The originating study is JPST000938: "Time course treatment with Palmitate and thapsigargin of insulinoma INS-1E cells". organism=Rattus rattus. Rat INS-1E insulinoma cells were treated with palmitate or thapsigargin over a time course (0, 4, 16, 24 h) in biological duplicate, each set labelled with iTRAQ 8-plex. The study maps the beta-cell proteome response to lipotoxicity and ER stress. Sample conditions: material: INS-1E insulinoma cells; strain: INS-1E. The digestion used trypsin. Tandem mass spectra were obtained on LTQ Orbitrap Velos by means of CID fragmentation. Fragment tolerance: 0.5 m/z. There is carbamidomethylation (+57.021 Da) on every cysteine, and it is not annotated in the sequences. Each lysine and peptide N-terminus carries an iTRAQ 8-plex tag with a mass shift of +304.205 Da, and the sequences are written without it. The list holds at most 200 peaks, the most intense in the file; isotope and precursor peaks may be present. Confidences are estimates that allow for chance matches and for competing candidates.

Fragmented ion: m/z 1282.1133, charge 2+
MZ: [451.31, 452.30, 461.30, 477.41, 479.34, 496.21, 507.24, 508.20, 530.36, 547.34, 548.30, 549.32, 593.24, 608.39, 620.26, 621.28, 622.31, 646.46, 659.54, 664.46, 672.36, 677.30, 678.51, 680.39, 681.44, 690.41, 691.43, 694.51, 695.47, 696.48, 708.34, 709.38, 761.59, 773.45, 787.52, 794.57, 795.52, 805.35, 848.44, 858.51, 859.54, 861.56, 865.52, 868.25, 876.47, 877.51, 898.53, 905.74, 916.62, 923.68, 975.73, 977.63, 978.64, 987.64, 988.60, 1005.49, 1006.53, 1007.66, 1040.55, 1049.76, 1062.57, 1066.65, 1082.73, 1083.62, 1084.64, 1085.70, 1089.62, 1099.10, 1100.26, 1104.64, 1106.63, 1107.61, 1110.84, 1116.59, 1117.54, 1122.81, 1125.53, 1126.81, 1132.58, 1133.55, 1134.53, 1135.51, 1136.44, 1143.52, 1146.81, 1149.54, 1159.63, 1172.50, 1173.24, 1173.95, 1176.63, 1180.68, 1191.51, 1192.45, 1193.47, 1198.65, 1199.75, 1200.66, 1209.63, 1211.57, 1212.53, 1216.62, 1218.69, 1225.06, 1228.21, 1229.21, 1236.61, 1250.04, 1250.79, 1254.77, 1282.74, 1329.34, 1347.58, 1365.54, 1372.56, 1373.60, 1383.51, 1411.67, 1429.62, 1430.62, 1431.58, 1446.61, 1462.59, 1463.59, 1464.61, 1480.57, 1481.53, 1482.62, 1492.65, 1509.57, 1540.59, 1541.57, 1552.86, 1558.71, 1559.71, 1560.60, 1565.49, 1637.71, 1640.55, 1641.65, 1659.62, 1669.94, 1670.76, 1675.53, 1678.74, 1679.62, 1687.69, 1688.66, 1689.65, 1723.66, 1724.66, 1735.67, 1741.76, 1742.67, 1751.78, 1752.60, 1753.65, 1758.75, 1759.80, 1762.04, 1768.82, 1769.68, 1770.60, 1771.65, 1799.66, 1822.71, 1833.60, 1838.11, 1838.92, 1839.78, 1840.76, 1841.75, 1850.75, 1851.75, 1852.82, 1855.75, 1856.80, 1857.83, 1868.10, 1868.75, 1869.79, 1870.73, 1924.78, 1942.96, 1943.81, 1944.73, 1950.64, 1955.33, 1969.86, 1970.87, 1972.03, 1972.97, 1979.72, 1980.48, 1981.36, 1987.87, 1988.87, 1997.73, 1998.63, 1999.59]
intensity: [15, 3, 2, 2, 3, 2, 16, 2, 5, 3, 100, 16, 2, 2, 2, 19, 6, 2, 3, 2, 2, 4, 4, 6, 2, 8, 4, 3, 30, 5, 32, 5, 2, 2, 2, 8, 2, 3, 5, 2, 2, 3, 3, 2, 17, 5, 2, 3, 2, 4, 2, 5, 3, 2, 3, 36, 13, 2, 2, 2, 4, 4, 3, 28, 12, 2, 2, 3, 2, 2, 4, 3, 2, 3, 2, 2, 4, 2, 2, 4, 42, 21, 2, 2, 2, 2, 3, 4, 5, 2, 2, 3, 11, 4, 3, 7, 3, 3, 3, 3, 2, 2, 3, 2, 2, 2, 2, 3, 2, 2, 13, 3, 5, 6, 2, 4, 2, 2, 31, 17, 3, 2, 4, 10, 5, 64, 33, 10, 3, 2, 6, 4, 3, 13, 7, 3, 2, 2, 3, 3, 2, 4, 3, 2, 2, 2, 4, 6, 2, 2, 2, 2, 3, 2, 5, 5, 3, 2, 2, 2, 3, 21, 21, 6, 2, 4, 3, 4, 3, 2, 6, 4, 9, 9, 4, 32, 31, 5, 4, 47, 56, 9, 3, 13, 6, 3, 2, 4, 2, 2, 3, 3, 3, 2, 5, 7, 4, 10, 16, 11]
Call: W[+15.9949]NSPAEEGSSDCEVFPK (0.90)
Theoretical neutral mass: 2562.2158 Da
Mass error: -1.5 ppm
Intensity explained: 69%
Cleavages seen: 15 of 16
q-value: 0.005
Protein: Heat shock 70 kDa protein 4 (Hspa4, O88600)
Residues: 406-422
Observed mass: 2562.212 Da
Residues whose order the peaks leave open: none
Peak identities:
y1 451.31
y1 isotope 452.30
a1 479.34
b1 507.24
b1 isotope 508.20
y2-18 530.36
y2 548.30
y2 isotope 549.32
a2 593.24
b2 621.28
b2 isotope 622.31
a3 680.39
b3-18 690.41
y3 695.47
y3 isotope 696.48
b3 708.34
b3 isotope 709.38
y4 794.57
y4 isotope 795.52
b4 805.35
a5 848.44
b5 876.47
b5 isotope 877.51
b6 1005.49
b6 isotope 1006.53
y6 1083.62
y6 isotope 1084.64
b7 1134.53
b7 isotope 1135.51
b8 1191.51
b8 isotope 1192.45
y7 1198.65
y7 isotope 1199.75
b10-18 1347.58
b10 1365.54
y9 1372.56
y10 1429.62
y10 isotope 1430.62
b11-18 1462.59
b11-17 1463.59
b11-17 isotope 1464.61
b11 1480.57
b11 isotope 1481.53
y11 1558.71
y11 isotope 1559.71
b12 1640.55
b12 isotope 1641.65
y12 1687.69
y13 1758.75
y13 isotope 1759.80
b13 1769.68
b13 isotope 1770.60
a14 1840.76
b14-18 1850.75
y14 1855.75
y14 isotope 1856.80
b14 1868.75
b14 isotope 1869.79
y15 1942.96
y15 isotope 1943.81
a15 1987.87
b15-18 1997.73